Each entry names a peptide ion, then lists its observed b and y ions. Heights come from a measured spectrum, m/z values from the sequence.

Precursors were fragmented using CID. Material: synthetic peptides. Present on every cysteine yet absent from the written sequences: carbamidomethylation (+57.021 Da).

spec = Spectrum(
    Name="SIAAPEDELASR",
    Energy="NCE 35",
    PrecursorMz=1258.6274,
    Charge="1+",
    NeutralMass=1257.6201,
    peaks=[
    (446.27,19,"y4"),
    (575.31,100,"y5"),
    (690.34,32,"y6"),
    (813.36,3,"b8"),
    (819.38,2,"y7"),
    (916.44,27,"y8"),
    (926.45,2,"b9"),
    (987.47,19,"y9"),
    (997.48,1,"b10"),
    (1058.51,15,"y10"),
    (1084.52,1,"b11"),
    (1171.60,4,"y11")
]
)

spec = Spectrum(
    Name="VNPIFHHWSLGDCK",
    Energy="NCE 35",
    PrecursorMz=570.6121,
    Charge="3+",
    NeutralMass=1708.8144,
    peaks=[
    (214.12,6,"b2"),
    (307.14,7,"y2"),
    (501.73,2,"y8²⁺"),
    (559.78,1,"b9²⁺"),
    (643.79,5,"y10²⁺"),
    (679.31,2,"y6"),
    (700.33,2,"y11²⁺"),
    (702.35,16,"b12²⁺"),
    (748.86,100,"y12²⁺"),
    (805.88,2,"y13²⁺")
]
)

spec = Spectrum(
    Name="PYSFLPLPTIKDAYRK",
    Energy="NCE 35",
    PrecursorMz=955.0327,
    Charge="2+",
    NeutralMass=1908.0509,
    peaks=[
    (348.16,6,"b3"),
    (466.28,3,"y3"),
    (495.22,7,"b4"),
    (537.31,11,"y4"),
    (546.31,3,"y9²⁺"),
    (608.31,11,"b5"),
    (651.38,7,"y11²⁺"),
    (652.34,5,"y5"),
    (705.36,3,"b6"),
    (707.92,3,"y12²⁺"),
    (780.44,5,"y6"),
    (781.46,7,"y13²⁺"),
    (818.44,5,"b7"),
    (824.97,15,"y14²⁺"),
    (881.98,20,"b15²⁺"),
    (893.52,3,"y7"),
    (906.51,4,"y15²⁺"),
    (915.50,2,"b8"),
    (994.57,1,"y8"),
    (1091.62,27,"y9"),
    (1129.63,2,"b10"),
    (1204.70,4,"y10"),
    (1257.72,3,"b11"),
    (1301.76,100,"y11"),
    (1372.75,10,"b12"),
    (1414.84,8,"y12")
]
)

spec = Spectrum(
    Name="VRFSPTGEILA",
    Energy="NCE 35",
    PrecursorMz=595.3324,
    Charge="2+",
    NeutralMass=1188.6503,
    peaks=[
    (203.14,6,"y2"),
    (316.22,2,"y3"),
    (437.72,4,"b8²⁺"),
    (490.28,3,"b4"),
    (494.27,53,"b9²⁺"),
    (550.81,100,"b10²⁺"),
    (688.38,2,"b6"),
    (700.39,2,"y7"),
    (874.44,12,"b8"),
    (987.53,38,"b9")
]
)

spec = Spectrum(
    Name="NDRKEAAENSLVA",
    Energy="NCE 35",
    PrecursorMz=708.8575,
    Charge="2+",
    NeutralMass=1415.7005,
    peaks=[
    (386.18,7,"b3"),
    (393.20,2,"b7²⁺"),
    (457.72,7,"b8²⁺"),
    (503.28,2,"y5"),
    (514.27,15,"b4"),
    (516.27,2,"y10²⁺"),
    (558.26,10,"b10²⁺"),
    (594.32,22,"y11²⁺"),
    (614.80,75,"b11²⁺"),
    (632.33,11,"y6"),
    (643.32,17,"b5"),
    (651.84,8,"y12²⁺"),
    (664.33,100,"b12²⁺"),
    (714.35,8,"b6"),
    (774.40,1,"y8"),
    (785.39,18,"b7"),
    (914.43,22,"b8"),
    (1028.48,9,"b9"),
    (1031.54,3,"y10"),
    (1115.51,4,"b10"),
    (1228.59,3,"b11")
]
)

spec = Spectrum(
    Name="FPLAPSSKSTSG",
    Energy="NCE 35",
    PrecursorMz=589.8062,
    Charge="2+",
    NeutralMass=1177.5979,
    peaks=[
    (245.13,4,"b2"),
    (358.21,7,"b3"),
    (375.69,9,"y8²⁺"),
    (429.25,35,"b4"),
    (458.25,2,"b9²⁺"),
    (479.25,2,"y5"),
    (508.77,2,"b10²⁺"),
    (516.27,17,"y11²⁺"),
    (526.30,3,"b5"),
    (552.29,3,"b11²⁺"),
    (566.28,4,"y6"),
    (653.31,3,"y7"),
    (750.36,100,"y8"),
    (821.40,20,"y9"),
    (828.46,3,"b8"),
    (915.49,1,"b9"),
    (934.48,12,"y10"),
    (1016.54,3,"b10")
]
)

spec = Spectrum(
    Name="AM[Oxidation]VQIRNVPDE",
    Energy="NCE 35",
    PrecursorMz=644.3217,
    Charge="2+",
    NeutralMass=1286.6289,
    peaks=[
    (263.09,2,"y2"),
    (360.14,57,"y3"),
    (459.21,1,"y4"),
    (464.76,3,"b8²⁺"),
    (513.28,10,"b9²⁺"),
    (559.29,5,"b5"),
    (570.80,5,"b10²⁺"),
    (573.25,2,"y5"),
    (608.80,3,"y10²⁺"),
    (715.39,2,"b6"),
    (729.35,6,"y6"),
    (829.43,2,"b7"),
    (842.44,4,"y7"),
    (928.50,100,"b8"),
    (970.50,3,"y8"),
    (1069.56,3,"y9")
]
)

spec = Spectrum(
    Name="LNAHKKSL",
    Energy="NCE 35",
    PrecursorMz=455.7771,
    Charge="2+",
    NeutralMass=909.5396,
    peaks=[
    (132.10,1,"y1"),
    (219.13,19,"y2"),
    (228.13,21,"b2"),
    (299.17,8,"b3"),
    (306.70,6,"y5²⁺"),
    (342.21,22,"y6²⁺"),
    (347.23,59,"y3"),
    (390.23,62,"b7²⁺"),
    (399.24,100,"y7²⁺"),
    (436.23,13,"b4"),
    (475.32,17,"y4"),
    (564.33,21,"b5"),
    (612.38,27,"y5"),
    (683.42,28,"y6"),
    (692.42,21,"b6"),
    (779.45,1,"b7"),
    (797.46,9,"y7")
]
)

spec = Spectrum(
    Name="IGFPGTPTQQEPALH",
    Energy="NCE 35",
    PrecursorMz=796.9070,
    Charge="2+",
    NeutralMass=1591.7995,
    peaks=[
    (437.25,6,"y4"),
    (510.76,2,"y9²⁺"),
    (566.29,2,"y5"),
    (573.30,6,"b6"),
    (638.32,100,"y12²⁺"),
    (694.35,2,"y6"),
    (711.85,13,"y13²⁺"),
    (740.36,2,"y14²⁺"),
    (822.41,1,"y7"),
    (1020.51,29,"y9"),
    (1027.52,1,"b10"),
    (1121.56,4,"y10"),
    (1156.56,3,"b11"),
    (1178.58,3,"y11"),
    (1275.63,5,"y12"),
    (1437.74,3,"b14")
]
)

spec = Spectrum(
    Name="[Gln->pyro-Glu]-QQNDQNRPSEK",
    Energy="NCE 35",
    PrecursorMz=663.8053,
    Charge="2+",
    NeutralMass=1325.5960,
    peaks=[
    (240.10,12,"b2"),
    (276.16,3,"y2"),
    (354.14,15,"b3"),
    (363.19,8,"y3"),
    (429.73,73,"y7²⁺"),
    (434.19,2,"b7²⁺"),
    (460.24,73,"y4"),
    (469.17,49,"b4"),
    (487.24,10,"y8²⁺"),
    (544.26,13,"y9²⁺"),
    (590.75,2,"b10²⁺"),
    (597.23,3,"b5"),
    (616.34,34,"y5"),
    (711.27,5,"b6"),
    (730.38,34,"y6"),
    (858.44,63,"y7"),
    (867.37,100,"b7"),
    (973.47,10,"y8"),
    (1051.46,18,"b9"),
    (1087.51,2,"y9"),
    (1180.50,51,"b10")
]
)